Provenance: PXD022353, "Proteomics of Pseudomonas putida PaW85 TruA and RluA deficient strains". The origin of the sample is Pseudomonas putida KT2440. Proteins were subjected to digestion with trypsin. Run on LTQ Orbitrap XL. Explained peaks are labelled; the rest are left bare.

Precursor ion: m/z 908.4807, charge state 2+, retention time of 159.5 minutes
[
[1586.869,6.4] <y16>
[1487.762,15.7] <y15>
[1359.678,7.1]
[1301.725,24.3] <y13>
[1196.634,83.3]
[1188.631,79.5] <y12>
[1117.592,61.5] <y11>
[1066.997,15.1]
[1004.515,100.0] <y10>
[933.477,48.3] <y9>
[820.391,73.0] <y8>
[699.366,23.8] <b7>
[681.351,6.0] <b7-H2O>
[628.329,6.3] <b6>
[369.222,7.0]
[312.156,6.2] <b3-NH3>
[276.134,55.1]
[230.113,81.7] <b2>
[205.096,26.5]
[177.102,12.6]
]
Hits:
  TQVDALAIAIGTSHGAYK (0.90)
Molecular formula: C80H130N22O26
Theoretical neutral mass: 1814.9527 Da
Precursor error: -3.2 ppm
Matched intensity: 72%
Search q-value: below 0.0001
Protein: Fructose-1,6-bisphosphate aldolase (fba, Q88D67)
Residues: 185-202
Precursor neutral mass: 1814.947 Da
Order not fixed by the main ion series: T1-Q2, D4-A5, G11-K18